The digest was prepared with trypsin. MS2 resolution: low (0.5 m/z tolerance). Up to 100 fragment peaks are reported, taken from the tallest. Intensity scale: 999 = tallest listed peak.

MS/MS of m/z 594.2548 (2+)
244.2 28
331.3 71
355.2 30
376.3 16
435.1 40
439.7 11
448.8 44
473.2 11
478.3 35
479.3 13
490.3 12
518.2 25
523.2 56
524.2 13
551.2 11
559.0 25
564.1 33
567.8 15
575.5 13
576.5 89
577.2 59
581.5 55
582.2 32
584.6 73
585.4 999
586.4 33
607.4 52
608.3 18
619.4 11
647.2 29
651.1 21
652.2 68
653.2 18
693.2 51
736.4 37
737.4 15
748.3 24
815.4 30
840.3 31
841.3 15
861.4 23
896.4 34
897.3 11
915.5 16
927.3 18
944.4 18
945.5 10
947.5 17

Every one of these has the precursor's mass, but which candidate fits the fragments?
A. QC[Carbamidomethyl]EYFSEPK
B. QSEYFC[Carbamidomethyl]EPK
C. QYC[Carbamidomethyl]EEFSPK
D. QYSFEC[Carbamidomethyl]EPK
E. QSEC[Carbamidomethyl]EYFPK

Select C (QYC[Carbamidomethyl]EEFSPK). Matches among the b and y ions: 5 for A, 3 for B, 9 for C, 6 for D and 2 for E.

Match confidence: confident, 99%
Peak labels:
244.2,y2
331.3,y3
478.3,y4
607.4,y5
736.4,y6
896.4,y7
448.8,y7^2+
944.4,b7
435.1,b3-NH3
693.2,b5-NH3
840.3,b6-NH3
585.4,precursor-H2O^2+
479.3,y4 M+1
608.3,y5 M+1
737.4,y6 M+1
841.3,b6-NH3 M+1
897.3,y7 M+1
945.5,b7 M+1